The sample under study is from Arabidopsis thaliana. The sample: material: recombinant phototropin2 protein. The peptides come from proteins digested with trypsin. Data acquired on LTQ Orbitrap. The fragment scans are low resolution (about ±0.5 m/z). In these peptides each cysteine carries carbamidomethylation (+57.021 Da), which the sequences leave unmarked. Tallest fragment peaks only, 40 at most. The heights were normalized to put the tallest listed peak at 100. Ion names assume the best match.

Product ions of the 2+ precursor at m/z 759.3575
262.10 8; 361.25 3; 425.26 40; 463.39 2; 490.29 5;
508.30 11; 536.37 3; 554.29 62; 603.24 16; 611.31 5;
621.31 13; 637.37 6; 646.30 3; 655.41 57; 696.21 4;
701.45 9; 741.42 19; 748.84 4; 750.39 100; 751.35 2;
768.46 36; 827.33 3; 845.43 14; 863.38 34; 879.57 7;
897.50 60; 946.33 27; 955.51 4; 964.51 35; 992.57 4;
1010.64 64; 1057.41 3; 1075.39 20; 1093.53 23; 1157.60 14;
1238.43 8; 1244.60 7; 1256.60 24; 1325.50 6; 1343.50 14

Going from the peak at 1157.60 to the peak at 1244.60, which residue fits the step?
The match is serine (S): gap 87.00, residue mass 87.03.

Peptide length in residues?
Number of residues: 13.

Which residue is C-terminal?
Arginine, R.

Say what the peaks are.
262.10: y2 +SR, 425.26: y3 +Y, 554.29: y4 +E, 655.41: y5 +T, 768.46: y6 +L, 897.50: y7 +E, 1010.64: y8 +L, 1157.60: y9 +F, 1244.60: y10 +S, 361.25: b4, 508.30: b5 +F, 621.31: b6 +L, 863.38: b8 +EL, 964.51: b9 +T, 1093.53: b10 +E, 1256.60: b11 +Y, 1343.50: b12 +S, 536.37: y4-18, 637.37: y5-18, 879.57: y7-18, 992.57: y8-18, 490.29: b5-18, 603.24: b6-18, 845.43: b8-18, 1075.39: b10-18, 1325.50: b12-18

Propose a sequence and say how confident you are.
ASDSFLELTEYSR 0.99

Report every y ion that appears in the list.
y2, y3, y4, y5, y6, y7, y8, y9 and y10.

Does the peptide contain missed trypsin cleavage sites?
Missed sites: 0.